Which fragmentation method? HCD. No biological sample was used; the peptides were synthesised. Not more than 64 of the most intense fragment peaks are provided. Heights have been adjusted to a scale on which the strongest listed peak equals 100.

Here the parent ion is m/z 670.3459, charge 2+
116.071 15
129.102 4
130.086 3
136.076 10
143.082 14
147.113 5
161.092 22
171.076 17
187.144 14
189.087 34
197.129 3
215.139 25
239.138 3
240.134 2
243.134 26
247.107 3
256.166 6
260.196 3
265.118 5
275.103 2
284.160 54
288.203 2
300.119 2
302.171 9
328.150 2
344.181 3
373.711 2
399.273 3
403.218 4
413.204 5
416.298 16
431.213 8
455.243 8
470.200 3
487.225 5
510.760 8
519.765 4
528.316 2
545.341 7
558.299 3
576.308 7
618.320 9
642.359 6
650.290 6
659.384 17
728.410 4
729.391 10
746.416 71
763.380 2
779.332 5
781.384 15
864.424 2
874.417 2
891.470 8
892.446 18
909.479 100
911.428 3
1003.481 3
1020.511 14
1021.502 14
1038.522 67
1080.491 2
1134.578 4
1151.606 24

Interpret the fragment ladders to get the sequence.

The neutral mass calculated from the precursor m/z 670.3459 and charge 2+ is 1338.677 Da.

We read the y series from the C-terminus, starting from water plus a proton (19.018):
y1 147.113: +128.095 = K
y2 260.196: +113.083 = L/I
y3 416.298: +156.102 = R
y4 545.341: +129.043 = E
y5 659.384: +114.043 = N
y6 746.416: +87.032 = S
y7 909.479: +163.063 = Y
y8 1038.522: +129.043 = E
y9 1151.606: +113.084 = L/I
Going from the last y ion to the whole peptide (MH+): 188.08 = possibly G + M, or S + T

b series (read from the N-terminus; start 1.007, a proton):
b2 189.087: +188.080 = possibly G + M, or S + T
b3 302.171: +113.084 = L/I
b4 431.213: +129.042 = E
b? 1080.491: +649.278 = a gap of unknown composition
Mass difference, last b ion to MH+ minus H2O: 241.18 = possibly K + L/I

What the steps support is [gap 188.080]LEYSNERLK; they leave the rest open. L = Leu or Ile.

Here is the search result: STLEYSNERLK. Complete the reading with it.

ST weighs 188.080, for the gap of 188.080.
Total: 1338.678 Da calculated, 1338.677 Da from the precursor.

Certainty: very high, 99%
Assignments: 129.102 y1-H2O; 130.086 y1-NH3; 136.076 immonium Y; 147.113 y1; 161.092 a2; 171.076 b2-H2O; 187.144 int(TL-CO); 189.087 b2; 197.129 int(TL-H2O); 215.139 int(TL); 243.134 int(LE); 260.196 y2; 284.160 b3-H2O; 302.171 b3; 344.181 int(TLE); 373.711 y6++; 399.273 y3-NH3; 403.218 a4; 413.204 b4-H2O; 416.298 y3; 431.213 b4; 455.243 y7++; 487.225 int(SNER); 510.760 y8-H2O++; 519.765 y8++; 528.316 y4-NH3; 545.341 y4; 576.308 y9++; 618.320 y10-NH3++; 642.359 y5-NH3; 659.384 y5; 728.410 y6-H2O; 729.391 y6-NH3; 746.416 y6; 891.470 y7-H2O; 892.446 y7-NH3; 909.479 y7; 1020.511 y8-H2O; 1021.502 y8-NH3; 1038.522 y8; 1080.491 b9; 1134.578 y9-NH3; 1151.606 y9